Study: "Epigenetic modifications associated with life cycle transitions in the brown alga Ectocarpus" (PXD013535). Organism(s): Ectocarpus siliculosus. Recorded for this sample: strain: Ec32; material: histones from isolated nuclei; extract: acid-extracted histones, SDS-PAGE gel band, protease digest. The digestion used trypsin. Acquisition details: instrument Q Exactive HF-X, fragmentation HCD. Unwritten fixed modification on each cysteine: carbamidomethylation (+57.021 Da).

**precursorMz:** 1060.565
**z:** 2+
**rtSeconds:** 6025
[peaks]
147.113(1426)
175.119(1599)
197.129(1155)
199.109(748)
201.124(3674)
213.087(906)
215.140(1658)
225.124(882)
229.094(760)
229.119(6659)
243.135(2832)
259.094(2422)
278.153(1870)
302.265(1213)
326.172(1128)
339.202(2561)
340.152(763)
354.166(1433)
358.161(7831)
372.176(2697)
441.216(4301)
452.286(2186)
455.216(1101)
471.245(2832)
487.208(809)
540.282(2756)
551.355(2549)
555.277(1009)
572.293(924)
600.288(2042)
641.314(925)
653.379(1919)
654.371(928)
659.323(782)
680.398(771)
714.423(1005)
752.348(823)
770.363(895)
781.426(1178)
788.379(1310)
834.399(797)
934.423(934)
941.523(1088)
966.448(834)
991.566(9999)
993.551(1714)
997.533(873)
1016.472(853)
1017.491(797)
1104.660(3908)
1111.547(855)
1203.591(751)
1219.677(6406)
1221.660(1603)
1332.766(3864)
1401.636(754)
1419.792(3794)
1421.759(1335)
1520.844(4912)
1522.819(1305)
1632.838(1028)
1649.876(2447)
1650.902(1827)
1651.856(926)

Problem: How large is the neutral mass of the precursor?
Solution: By the relation M = (m/z − 1.00728) × 2, M is 2119.115 Da.

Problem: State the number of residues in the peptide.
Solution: 18 residues in total.

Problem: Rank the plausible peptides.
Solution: VEELETSLDLPLQLVYMK - very strong

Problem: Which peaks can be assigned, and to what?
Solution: 147.113 [y1], 201.124 [a2], 215.140 [internal EL-CO], 225.124 [internal EL-H2O], 229.119 [b2], 243.135 [internal EL], 259.094 [internal EE], 278.153 [y2], 326.172 [internal DLP], 339.202 [internal PLQ], 340.152 [b3-H2O], 354.166 [internal EEL-H2O], 358.161 [b3], 372.176 [internal EEL], 441.216 [y3], 452.286 [internal LPLQ], 471.245 [b4], 540.282 [y4], 551.355 [internal PLQLV], 572.293 [a5], 600.288 [b5], 714.423 [internal PLQLVY], 770.363 [b7-H2O], 781.426 [y6], 991.566 [y8], 1016.472 [b9], 1104.660 [y9], 1111.547 [b10-H2O], 1219.677 [y10], 1332.766 [y11], 1419.792 [y12], 1520.844 [y13], 1632.838 [y14-NH3], 1649.876 [y14]